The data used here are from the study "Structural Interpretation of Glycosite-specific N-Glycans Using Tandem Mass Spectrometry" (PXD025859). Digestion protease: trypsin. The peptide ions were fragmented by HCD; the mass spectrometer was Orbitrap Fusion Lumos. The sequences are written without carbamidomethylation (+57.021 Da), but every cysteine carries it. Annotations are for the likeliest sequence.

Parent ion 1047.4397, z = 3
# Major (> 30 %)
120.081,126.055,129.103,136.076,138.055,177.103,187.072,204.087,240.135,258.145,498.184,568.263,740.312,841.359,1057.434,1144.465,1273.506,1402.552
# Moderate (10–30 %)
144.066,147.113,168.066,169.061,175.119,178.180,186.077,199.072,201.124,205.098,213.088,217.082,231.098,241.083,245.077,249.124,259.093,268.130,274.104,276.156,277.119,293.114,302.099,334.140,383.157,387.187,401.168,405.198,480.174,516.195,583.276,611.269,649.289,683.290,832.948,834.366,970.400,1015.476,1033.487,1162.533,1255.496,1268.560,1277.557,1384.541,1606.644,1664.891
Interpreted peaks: [(147.113, "y(1)"), (276.156, "y(2)"), (405.198, "y(3)"), (568.263, "y(4)"), (683.290, "y(5)"), (740.312, "y(6)"), (841.359, "y(7)"), (970.400, "y(8)"), (1057.434, "y(9)"), (1144.465, "y(10)"), (1273.506, "y(11)"), (1402.552, "y(12)"), (1606.644, "y(14)"), (187.072, "b(2)"), (401.168, "b(4)"), (516.195, "b(5)"), (1033.487, "b(9)"), (1162.533, "b(10)"), (1277.557, "b(11)"), (129.103, "y(1)-18"), (387.187, "y(3)-18"), (1255.496, "y(11)-18"), (1384.541, "y(12)-18"), (169.061, "b(2)-18"), (268.130, "b(3)-18"), (383.157, "b(4)-18"), (498.184, "b(5)-18"), (611.269, "b(6)-18"), (1015.476, "b(9)-18"), (258.145, "a(3)"), (177.103, "internal GF-28"), (199.072, "internal ES-18"), (205.098, "internal GF"), (213.088, "internal ET-18"), (217.082, "internal ES"), (231.098, "internal ET"), (241.083, "internal EE-18"), (245.077, "internal ED"), (249.124, "internal FE-28"), (259.093, "internal EE"), (274.104, "internal TGD"), (277.119, "internal FE"), (293.114, "internal YE"), (302.099, "internal DEG"), (334.140, "internal GFE"), (120.081, "Imm-F"), (136.076, "Imm-Y")]
Top candidate: Q[+0.9840]GVDDIEKFEDEGAGFEESSETGDYEEK [0.99]
Chemical formula: C132H190N30O59 | Precursor error: +5.8 ppm | Cleavages seen: 19 of 27 | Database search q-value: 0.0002 | Observed mass: 3139.297 Da | Stretches of unproven order: Q1-G2, V3-D4, I6-F9, E12-A14, G15-F16